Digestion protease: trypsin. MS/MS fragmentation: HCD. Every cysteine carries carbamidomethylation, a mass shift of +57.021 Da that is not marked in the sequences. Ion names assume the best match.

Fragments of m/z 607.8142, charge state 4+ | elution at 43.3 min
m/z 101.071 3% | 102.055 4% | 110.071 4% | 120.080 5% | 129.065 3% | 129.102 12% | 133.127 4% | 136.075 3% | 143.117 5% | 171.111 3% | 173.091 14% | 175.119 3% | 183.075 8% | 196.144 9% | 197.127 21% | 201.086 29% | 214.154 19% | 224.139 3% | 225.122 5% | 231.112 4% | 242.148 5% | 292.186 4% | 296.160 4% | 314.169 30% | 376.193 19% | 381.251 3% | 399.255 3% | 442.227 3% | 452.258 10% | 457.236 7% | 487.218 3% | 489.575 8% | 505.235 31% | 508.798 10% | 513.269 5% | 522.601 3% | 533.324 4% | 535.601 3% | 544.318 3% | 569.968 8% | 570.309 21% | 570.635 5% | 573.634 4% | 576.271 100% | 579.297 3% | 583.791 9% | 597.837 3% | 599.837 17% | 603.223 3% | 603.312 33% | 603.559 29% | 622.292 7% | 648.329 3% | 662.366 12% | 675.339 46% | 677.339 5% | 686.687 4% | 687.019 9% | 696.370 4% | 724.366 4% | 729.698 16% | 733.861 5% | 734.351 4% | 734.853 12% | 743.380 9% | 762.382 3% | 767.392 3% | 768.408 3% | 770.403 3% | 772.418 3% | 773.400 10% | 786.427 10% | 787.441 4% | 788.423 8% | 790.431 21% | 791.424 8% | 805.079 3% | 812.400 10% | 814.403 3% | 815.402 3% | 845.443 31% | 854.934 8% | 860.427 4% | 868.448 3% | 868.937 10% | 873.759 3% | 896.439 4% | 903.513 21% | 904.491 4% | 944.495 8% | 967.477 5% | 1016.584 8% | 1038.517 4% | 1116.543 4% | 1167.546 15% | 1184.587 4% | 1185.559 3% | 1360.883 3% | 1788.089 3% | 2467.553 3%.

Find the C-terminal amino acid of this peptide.
It is arginine (R).

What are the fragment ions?
y1 175.12; y3 376.19; y4 505.24; y5 576.27; y6 675.34; y7 788.42; y8 845.44; y9 944.50; y11 1116.54; y20+++ 686.69; y21+++ 729.70; y22+++ 767.39; b2 242.15; b8++ 457.24; b11 1184.59; y4-H2O 487.22; y7-H2O 770.40; y16-NH3++ 814.40; b2-H2O 224.14; b2-NH3 225.12; b6-NH3 696.37; b8-NH3 896.44; b9-NH3 967.48; b10-NH3 1038.52; b11-NH3 1167.55; b11-H2O++ 583.79; b12-NH3++ 648.33; b14-H2O++ 733.86; b14-NH3++ 734.35; b16-NH3++ 812.40; b17-H2O++ 868.45; b17-NH3++ 868.94; a1 101.07; a2 214.15; parent-H2O++++ 603.31; parent-NH3++++ 603.56; int GL-CO 143.12; int GL 171.11; int AE-CO 173.09; int AE-H2O 183.08; int AE 201.09; E immonium 102.06; y20+++ M+1 687.02

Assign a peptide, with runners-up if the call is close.
QLESVRAEAAEKGDVGLVAENSR (confidence 0.99)

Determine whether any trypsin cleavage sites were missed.
2 in total, after R6 and K12.